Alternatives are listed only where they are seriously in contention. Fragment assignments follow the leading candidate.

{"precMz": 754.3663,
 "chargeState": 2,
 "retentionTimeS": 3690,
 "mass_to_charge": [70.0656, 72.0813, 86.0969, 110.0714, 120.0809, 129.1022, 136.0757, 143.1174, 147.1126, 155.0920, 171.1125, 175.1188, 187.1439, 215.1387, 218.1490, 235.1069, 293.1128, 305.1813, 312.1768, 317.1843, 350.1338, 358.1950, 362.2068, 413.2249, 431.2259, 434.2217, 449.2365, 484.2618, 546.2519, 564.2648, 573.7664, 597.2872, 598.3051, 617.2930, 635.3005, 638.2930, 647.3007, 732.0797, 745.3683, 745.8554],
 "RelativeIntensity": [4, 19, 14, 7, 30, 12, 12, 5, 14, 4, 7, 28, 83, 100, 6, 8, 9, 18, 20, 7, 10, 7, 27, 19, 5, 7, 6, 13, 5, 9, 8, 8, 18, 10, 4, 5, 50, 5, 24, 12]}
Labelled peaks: 175.12 y1 +R | 312.18 y2 +H | 413.22 y3 +T | 484.26 y4 +A | 598.31 y5 +N | 745.37 y6 +F | 573.77 y10++ | 647.30 y11++ +F | 215.14 b2 +TL | 362.21 b3 +F | 449.24 b4 +S | 564.26 b5 +D | 635.30 b6 +A | 638.29 y11-H2O++ | 431.23 b4-H2O | 546.25 b5-H2O | 617.29 b6-H2O | 187.14 a2 | 745.86 precursor-NH3++ | 235.11 FS internal | 350.13 FSD internal | 86.10 immonium L/I | 110.07 immonium H | 120.08 immonium F
Likeliest peptide: TLFSDAQFNATHR, 99%
Bond coverage: 11 of 12
From protein: Threonine synthase (THR4, J9VI85)
Precursor neutral mass: 1506.718 Da
Residues whose order the peaks leave open: T1-L2

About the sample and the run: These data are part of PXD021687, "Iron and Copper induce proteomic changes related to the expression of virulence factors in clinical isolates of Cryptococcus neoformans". The biological source of the sample is Cryptococcus neoformans VNI. Sample details: strain: clinical isolate 2807 (VNI); material: cytoplasmic protein extract of yeast cells; medium: minimal medium. Proteolysis: trypsin. Instrument: Q Exactive HF.